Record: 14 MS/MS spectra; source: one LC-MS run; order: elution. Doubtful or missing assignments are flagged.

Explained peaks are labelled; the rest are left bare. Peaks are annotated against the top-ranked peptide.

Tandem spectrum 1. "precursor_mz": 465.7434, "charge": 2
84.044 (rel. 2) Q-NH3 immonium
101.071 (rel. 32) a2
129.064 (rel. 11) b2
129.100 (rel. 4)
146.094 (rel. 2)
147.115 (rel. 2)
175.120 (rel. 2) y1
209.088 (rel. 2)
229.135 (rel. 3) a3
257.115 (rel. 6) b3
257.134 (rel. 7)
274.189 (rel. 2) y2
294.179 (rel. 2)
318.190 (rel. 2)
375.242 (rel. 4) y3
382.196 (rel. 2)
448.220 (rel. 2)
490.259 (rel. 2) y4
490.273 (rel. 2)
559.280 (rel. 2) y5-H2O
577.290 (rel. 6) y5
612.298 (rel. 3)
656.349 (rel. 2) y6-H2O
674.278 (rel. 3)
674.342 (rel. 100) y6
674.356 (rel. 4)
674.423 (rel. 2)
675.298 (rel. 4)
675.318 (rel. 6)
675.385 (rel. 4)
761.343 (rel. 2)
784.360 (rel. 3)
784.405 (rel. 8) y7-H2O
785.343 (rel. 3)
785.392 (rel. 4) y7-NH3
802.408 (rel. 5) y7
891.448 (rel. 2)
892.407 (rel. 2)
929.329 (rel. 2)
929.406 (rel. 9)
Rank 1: GAQPSDTVR
How sure: 99%
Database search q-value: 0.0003
Observed mass: 929.472 Da
Stretches of unproven order: G1-A2

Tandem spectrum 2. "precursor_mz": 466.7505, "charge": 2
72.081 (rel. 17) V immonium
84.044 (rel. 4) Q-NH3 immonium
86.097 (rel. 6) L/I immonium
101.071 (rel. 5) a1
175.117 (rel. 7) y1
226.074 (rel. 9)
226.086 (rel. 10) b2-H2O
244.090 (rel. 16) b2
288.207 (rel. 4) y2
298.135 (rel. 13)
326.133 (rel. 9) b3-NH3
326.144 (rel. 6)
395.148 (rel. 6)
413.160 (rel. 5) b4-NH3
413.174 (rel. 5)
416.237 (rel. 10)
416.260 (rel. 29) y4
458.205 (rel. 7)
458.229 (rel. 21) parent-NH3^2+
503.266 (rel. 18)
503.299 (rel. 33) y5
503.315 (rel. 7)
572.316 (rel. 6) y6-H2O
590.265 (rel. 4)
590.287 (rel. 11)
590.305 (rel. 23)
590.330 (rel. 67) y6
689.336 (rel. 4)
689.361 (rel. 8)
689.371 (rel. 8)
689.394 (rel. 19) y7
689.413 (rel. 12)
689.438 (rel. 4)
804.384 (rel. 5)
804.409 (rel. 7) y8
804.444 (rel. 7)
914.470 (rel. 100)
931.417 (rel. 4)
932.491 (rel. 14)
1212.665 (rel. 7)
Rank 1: QDVSSGAIR
How sure: 99%
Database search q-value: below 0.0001
Source protein: Tyrosine--tRNA ligase (tyrS, A5VHU6)
Observed mass: 931.486 Da
Stretches of unproven order: G6-A7

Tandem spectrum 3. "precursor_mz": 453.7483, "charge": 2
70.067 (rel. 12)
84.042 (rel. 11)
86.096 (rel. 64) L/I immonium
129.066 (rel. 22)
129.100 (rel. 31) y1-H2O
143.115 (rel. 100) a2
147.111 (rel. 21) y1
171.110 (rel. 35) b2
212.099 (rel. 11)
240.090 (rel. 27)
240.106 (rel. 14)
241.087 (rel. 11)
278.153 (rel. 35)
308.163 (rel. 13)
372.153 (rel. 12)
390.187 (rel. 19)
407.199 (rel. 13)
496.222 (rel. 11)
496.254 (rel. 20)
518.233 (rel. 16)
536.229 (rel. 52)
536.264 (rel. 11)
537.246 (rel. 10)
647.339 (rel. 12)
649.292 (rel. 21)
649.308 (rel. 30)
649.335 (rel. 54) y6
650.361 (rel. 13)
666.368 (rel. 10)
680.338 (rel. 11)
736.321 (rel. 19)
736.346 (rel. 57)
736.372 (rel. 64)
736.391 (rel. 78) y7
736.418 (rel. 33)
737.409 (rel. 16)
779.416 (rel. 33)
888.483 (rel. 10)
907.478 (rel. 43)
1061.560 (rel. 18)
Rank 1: GISTNSLSK
How sure: 90%
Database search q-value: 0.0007
Source protein: Aminotransferase (Lreu_1384, A5VLA9)
Observed mass: 905.482 Da
Stretches of unproven order: G1-I2, T4-S8

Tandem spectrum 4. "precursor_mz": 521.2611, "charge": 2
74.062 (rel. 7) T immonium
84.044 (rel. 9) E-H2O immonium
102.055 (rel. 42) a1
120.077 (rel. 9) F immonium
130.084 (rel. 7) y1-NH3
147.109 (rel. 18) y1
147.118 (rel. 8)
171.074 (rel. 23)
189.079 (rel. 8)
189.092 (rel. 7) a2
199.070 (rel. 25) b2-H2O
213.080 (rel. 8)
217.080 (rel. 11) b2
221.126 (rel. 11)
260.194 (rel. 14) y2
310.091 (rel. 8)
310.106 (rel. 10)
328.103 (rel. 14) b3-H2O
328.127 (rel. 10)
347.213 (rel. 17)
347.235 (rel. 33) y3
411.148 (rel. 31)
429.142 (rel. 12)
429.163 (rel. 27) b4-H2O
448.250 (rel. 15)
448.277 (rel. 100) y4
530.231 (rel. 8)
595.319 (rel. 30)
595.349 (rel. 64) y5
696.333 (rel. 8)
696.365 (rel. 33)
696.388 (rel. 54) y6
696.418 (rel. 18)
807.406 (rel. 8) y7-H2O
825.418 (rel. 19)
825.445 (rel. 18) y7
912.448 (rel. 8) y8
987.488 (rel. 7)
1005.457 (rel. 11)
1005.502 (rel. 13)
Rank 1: ESETFTSLK
How sure: 99%
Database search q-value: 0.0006
Source protein: Monooxygenase (Lreu_0566, A5VJ10)
Observed mass: 1040.508 Da
Stretches of unproven order: none

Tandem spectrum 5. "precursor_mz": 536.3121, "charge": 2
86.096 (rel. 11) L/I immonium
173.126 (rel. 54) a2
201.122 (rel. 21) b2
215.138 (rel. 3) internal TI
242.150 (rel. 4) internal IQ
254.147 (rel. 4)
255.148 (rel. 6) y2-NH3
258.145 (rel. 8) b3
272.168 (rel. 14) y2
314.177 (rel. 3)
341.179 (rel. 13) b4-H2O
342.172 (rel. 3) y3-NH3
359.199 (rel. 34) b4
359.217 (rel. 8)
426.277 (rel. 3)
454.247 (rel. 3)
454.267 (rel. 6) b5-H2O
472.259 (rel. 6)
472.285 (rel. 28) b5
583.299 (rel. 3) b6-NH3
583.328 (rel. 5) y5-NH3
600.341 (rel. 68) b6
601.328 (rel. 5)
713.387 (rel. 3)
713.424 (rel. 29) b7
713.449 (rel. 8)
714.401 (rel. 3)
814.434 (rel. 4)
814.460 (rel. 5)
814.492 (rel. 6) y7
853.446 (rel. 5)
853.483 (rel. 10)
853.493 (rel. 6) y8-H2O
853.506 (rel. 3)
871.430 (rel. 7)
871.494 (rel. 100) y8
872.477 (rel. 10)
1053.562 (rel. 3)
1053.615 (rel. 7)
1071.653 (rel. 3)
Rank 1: SLGTIQISPR
How sure: 99%
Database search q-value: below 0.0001
Source protein: Asp23/Gls24 family envelope stress response protein (Lreu_1186, A5VKR9)
Observed mass: 1070.610 Da
Stretches of unproven order: S1-L2, P9-R10

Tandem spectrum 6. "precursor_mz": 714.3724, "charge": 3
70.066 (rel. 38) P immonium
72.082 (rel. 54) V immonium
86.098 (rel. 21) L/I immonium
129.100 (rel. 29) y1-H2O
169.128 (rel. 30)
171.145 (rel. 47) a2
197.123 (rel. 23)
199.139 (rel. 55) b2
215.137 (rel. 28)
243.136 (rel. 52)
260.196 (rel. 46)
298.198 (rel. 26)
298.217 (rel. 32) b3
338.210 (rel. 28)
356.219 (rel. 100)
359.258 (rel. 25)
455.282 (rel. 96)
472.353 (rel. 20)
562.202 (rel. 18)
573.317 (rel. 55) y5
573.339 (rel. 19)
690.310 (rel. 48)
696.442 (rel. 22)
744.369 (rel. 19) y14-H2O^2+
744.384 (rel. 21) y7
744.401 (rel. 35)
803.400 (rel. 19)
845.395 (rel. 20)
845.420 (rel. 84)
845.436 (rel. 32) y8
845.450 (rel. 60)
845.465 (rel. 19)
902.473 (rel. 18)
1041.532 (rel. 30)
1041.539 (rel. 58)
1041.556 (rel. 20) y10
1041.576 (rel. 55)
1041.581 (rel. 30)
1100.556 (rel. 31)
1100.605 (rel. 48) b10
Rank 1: VVVIKPDGYEPVTGNPSIEK
How sure: 90%
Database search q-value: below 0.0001
Source protein: Diol/glycerol dehydratase reactivating factor, large subunit (Lreu_1744, A5VMA9)
Observed mass: 2140.095 Da
Stretches of unproven order: I4-E10, P11-V12, G14-N15, P16-K20

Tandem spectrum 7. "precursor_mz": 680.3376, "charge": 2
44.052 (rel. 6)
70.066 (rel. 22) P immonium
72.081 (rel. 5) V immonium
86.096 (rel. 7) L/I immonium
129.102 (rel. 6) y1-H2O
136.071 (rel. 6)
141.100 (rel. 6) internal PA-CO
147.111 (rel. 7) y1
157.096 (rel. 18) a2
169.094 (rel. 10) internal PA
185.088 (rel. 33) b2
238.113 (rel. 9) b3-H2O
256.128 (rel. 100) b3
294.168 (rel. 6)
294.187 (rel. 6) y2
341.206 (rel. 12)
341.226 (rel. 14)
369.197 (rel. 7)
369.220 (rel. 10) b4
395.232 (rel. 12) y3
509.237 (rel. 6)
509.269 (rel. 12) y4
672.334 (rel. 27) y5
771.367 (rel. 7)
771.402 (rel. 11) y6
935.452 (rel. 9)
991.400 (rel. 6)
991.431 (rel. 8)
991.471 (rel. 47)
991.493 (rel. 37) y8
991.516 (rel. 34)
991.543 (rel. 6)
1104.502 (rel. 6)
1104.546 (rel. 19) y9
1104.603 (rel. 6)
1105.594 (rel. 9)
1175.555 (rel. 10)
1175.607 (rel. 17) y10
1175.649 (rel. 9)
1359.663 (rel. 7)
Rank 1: SPALGYVYNTFK
How sure: 99%
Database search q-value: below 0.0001
Source protein: Small ribosomal subunit protein uS12 (rpsL, A5VLL0)
Observed mass: 1358.661 Da
Stretches of unproven order: S1-P2, G5-Y6

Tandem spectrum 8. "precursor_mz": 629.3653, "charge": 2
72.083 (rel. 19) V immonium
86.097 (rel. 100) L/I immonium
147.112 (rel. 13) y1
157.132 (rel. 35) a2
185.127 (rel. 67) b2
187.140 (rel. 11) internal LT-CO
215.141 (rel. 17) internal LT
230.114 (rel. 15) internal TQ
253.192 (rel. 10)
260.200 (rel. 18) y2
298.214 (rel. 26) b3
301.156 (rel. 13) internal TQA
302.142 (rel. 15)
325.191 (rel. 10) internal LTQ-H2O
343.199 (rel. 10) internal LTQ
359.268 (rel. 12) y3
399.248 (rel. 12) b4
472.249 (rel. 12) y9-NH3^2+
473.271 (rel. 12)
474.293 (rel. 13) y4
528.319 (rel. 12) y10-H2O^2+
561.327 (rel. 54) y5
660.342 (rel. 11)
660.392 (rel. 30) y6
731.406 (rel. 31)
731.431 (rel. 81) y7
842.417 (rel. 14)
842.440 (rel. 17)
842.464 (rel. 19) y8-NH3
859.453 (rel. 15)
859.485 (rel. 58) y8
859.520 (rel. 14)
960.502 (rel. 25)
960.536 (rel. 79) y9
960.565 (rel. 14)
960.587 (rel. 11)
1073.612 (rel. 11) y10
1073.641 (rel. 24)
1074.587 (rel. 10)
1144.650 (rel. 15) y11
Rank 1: LALTQAVSDVLK
How sure: 99%
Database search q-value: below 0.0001
Source protein: Arginine--tRNA ligase (argS, A5VL03)
Observed mass: 1256.716 Da
Stretches of unproven order: none

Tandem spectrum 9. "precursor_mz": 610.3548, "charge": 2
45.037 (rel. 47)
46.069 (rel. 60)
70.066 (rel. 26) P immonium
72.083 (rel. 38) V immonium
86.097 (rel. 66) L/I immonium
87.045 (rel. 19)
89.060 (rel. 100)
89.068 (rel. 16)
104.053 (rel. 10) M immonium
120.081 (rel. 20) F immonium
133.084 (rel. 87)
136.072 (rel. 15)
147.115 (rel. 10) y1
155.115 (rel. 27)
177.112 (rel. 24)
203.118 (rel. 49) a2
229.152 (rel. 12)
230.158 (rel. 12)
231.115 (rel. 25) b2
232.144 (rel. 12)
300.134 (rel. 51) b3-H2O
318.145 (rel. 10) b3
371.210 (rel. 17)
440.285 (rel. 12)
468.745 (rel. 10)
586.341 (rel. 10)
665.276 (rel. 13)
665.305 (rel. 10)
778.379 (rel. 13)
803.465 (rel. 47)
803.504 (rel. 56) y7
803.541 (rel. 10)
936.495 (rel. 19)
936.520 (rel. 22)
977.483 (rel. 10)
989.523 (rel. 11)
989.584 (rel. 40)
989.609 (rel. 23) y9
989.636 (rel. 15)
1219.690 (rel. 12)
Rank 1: VMSVPSLVLFK
How sure: 90%
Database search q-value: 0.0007
Source protein: Thioredoxin (Lreu_1823, A5VMI8)
Observed mass: 1218.695 Da
Stretches of unproven order: V1-M2, P5-F10

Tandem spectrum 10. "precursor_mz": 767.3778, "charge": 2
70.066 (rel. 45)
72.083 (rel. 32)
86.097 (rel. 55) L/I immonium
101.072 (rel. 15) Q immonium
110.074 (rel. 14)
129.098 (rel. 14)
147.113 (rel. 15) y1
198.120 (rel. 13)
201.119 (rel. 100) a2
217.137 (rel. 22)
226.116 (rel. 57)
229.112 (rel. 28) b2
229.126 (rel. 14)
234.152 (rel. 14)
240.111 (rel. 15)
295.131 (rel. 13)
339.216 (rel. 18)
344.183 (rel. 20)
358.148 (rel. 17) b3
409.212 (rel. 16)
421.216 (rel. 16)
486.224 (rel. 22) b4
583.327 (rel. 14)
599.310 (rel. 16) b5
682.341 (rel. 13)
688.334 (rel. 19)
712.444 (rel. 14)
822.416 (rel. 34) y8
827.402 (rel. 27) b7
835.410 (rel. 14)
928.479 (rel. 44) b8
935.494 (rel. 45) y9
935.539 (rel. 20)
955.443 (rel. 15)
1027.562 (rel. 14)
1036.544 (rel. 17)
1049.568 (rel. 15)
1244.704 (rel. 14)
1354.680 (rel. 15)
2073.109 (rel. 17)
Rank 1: DIEQIIDTAMSLGK
How sure: 99%
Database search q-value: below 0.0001
Source protein: Ribonuclease J (rnj, A5VJ90)
Observed mass: 1532.741 Da
Stretches of unproven order: D1-I2, A9-G13

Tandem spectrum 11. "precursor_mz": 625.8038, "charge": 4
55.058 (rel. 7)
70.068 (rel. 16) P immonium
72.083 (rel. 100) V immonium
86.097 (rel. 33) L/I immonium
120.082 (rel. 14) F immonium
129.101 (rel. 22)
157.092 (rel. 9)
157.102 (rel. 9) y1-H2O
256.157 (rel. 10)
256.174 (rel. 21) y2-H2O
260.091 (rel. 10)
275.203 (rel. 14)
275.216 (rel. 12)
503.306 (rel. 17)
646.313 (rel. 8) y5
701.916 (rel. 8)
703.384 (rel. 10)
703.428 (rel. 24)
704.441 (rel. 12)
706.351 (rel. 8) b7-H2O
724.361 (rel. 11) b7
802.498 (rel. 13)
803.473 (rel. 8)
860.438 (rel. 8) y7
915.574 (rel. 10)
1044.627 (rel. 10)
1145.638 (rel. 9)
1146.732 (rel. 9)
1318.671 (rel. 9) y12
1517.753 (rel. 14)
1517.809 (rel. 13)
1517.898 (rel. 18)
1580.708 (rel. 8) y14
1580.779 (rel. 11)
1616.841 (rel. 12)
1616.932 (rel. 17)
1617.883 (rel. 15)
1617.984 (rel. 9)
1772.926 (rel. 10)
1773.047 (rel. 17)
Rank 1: LGIHMATPVFDGASDKDVWDAVR
How sure: 60%
Observed mass: 2499.186 Da

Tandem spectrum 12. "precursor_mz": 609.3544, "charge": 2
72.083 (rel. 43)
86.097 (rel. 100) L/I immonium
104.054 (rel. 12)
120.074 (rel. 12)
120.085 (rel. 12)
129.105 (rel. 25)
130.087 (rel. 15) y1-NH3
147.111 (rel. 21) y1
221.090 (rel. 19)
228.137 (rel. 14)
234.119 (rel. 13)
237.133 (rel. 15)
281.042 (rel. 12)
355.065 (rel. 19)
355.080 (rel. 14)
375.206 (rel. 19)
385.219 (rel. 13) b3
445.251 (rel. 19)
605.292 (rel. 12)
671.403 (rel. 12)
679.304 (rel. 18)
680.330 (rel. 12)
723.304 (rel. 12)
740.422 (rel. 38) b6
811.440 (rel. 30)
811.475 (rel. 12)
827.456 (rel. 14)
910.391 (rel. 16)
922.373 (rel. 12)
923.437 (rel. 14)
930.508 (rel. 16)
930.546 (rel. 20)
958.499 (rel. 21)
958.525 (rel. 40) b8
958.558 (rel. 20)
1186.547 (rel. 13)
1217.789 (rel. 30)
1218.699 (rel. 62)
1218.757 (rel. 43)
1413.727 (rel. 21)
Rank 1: RLDILEAFIK
How sure: 99%
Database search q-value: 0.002
Source protein: DNA-directed RNA polymerase subunit beta' (rpoC, A5VLL3)
Observed mass: 1216.694 Da
Stretches of unproven order: R1-D3, I4-E6, A7-F8

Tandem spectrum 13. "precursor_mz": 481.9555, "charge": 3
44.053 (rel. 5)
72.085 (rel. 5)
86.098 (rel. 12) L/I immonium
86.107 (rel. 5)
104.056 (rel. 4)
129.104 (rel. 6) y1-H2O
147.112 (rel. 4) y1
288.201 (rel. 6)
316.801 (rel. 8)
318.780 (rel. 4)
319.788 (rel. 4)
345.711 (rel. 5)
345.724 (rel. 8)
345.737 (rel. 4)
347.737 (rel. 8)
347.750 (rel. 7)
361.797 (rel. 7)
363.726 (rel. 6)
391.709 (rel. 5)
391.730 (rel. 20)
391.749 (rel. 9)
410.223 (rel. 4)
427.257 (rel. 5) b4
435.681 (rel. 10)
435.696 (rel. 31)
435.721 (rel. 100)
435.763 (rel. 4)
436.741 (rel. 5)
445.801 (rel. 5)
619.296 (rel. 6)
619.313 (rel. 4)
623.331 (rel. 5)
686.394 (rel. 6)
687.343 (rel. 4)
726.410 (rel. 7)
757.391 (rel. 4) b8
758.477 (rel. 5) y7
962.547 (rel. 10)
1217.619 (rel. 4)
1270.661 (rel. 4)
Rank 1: KGIQMGAANSILIK
How sure: 90%
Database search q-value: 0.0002
Source protein: Enolase (eno, A0A317GFU2)
Observed mass: 1442.845 Da
Stretches of unproven order: K1-Q4, M5-A7, N9-I13

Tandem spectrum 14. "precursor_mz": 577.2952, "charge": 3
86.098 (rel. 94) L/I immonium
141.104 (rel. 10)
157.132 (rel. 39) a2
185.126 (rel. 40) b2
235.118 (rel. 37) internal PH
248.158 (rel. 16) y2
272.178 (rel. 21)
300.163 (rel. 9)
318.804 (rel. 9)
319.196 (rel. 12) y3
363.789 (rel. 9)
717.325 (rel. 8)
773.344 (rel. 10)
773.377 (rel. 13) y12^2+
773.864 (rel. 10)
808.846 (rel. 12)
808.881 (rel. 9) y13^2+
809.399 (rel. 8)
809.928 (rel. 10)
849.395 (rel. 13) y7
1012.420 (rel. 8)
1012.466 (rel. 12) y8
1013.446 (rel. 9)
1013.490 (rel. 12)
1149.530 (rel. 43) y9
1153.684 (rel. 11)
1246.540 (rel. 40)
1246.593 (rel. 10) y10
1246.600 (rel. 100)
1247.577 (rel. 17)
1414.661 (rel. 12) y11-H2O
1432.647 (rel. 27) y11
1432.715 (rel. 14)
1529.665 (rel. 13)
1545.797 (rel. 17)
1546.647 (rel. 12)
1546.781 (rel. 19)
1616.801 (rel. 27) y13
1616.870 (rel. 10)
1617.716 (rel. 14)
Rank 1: LALWPHYETYHATK
How sure: 99%
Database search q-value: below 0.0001
Source protein: Aldehyde-alcohol dehydrogenase (Lreu_0321, A5VIB7)
Observed mass: 1728.864 Da
Stretches of unproven order: E8-H11, T13-K14

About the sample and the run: Sample conditions: organism: Lactobacillus reuteri; strain: ATCC 23272; material: cell pellet; time: 60 h growth; medium: MRS broth, anaerobic. Digestion enzyme: trypsin. MS instrument: TripleTOF 5600.